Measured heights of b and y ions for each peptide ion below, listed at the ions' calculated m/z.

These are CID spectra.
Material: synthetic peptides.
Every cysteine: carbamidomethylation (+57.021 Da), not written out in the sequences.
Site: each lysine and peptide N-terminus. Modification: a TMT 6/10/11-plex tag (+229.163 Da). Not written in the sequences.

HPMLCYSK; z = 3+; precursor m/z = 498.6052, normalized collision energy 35
- (232.6446, 5) [b2(2+)]
- (298.1648, 20) [b3(2+)]
- (313.6892, 9) [y3(2+)]
- (354.7068, 38) [b4(2+)]
- (367.2291, 31) [b1]
- (376.2757, 28) [y1]
- (393.7045, 15) [y4(2+)]
- (434.7222, 100) [b5(2+)]
- (450.2466, 16) [y5(2+)]
- (463.3078, 79) [y2]
- (464.2819, 15) [b2]
- (516.2538, 15) [b6(2+)]
- (559.7698, 7) [b7(2+)]
- (564.2932, 40) [y7(2+)]
- (595.3224, 35) [b3]
- (626.3711, 72) [y3]
- (708.4064, 27) [b4]
- (786.4017, 26) [y4]
- (868.4371, 8) [b5]
- (899.4858, 5) [y5]

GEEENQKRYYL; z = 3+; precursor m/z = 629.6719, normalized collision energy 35
- (287.1917, 5) [b1]
- (295.1652, 5) [y2]
- (416.2343, 35) [b2]
- (486.2974, 5) [y5(2+)]
- (545.2769, 65) [b3]
- (550.3267, 25) [y6(2+)]
- (607.3481, 90) [y7(2+)]
- (614.3297, 20) [y4]
- (637.3431, 25) [b7(2+)]
- (671.8694, 100) [y8(2+)]
- (674.3195, 75) [b4]
- (736.3907, 30) [y9(2+)]
- (788.3624, 70) [b5]
- (800.9120, 10) [y10(2+)]
- (878.4570, 5) [b10(2+)]

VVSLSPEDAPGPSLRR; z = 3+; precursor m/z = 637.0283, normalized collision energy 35
- (314.6981, 3) [y5(2+)]
- (329.2386, 3) [b1]
- (343.2088, 8) [y6(2+)]
- (391.7352, 15) [y7(2+)]
- (427.2538, 100) [y8(2+)]
- (428.3070, 47) [b2]
- (484.7672, 12) [y9(2+)]
- (515.3391, 3) [b3]
- (597.8149, 4) [y11(2+)]
- (628.3889, 11) [y5]
- (685.4104, 3) [y6]
- (697.8730, 3) [y13(2+)]
- (715.4551, 16) [b5]
- (741.3890, 4) [y14(2+)]
- (782.4631, 4) [y7]
- (790.9232, 15) [y15(2+)]
- (853.5002, 3) [y8]
- (867.9830, 6) [b15(2+)]
- (941.5505, 6) [b7]
- (1056.5775, 41) [b8]
- (1127.6146, 5) [b9]